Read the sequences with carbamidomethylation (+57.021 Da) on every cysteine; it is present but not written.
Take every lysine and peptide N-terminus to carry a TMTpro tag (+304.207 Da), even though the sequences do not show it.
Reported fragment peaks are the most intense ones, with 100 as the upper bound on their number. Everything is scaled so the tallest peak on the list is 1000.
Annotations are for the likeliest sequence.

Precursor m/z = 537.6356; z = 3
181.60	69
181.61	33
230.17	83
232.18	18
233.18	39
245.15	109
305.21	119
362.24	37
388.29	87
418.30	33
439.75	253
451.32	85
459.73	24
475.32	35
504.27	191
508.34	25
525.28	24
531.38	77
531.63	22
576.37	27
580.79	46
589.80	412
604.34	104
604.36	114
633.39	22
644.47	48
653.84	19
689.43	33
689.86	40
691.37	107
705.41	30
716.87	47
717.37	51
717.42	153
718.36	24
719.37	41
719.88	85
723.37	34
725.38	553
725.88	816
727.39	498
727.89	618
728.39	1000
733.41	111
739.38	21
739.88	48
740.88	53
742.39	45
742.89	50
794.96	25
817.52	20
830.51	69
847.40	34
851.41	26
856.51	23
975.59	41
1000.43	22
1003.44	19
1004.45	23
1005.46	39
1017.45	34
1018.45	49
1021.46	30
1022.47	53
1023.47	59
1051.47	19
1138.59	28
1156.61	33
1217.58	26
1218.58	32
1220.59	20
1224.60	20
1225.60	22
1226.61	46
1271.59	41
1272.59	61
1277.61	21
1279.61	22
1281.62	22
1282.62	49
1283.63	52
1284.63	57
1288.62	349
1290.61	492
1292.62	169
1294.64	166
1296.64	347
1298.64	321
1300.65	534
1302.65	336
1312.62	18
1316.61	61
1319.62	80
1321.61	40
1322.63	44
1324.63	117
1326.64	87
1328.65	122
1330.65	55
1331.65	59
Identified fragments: none made
Peptide matches: unknown

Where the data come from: Organism(s): Mus musculus. Protease used: trypsin. Note that the data were acquired on Orbitrap Eclipse with HCD fragmentation.